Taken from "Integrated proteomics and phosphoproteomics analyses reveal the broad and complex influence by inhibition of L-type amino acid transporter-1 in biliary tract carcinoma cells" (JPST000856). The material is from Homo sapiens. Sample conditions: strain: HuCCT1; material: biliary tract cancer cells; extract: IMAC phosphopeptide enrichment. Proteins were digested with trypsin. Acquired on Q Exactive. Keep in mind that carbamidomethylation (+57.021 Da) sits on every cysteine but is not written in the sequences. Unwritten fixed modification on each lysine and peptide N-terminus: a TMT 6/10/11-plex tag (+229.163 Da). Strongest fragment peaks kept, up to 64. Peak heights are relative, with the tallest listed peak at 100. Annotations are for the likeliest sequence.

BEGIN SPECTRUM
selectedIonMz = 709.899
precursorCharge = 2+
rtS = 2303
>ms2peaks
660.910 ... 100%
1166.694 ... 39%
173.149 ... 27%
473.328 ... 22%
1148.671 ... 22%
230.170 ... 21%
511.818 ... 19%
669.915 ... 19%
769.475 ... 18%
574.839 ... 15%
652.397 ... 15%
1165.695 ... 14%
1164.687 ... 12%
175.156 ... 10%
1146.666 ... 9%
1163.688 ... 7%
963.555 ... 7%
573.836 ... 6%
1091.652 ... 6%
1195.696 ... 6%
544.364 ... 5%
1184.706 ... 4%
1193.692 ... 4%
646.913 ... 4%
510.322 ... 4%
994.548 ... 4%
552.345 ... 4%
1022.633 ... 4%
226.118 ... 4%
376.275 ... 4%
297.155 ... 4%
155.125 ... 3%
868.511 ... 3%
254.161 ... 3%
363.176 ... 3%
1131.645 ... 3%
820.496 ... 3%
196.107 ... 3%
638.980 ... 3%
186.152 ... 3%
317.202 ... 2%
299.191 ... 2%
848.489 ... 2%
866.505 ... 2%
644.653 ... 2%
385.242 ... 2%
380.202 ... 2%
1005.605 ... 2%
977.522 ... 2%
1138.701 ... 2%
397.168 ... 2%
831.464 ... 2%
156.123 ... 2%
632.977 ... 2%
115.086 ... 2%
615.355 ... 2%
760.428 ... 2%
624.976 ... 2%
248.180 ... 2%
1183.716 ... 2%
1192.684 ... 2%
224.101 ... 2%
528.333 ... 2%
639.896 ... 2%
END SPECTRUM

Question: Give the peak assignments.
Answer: y1 = 376.275 | y2 = 473.328 | y3 = 544.364 | y5 = 769.475 | y5 2+ = 385.242 | y7 = 1022.633 | y7 2+ = 511.818 | b1 = 397.168 | y7-NH3 = 1005.605 | b3-H3PO4 = 552.345 | b6-H3PO4 = 848.489 | parent-H3PO4 2+ = 660.910 | int PQA = 297.155 | tag ion = 230.170

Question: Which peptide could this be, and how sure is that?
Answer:
1. S[+79.9663]PRPQAPK, probability 99%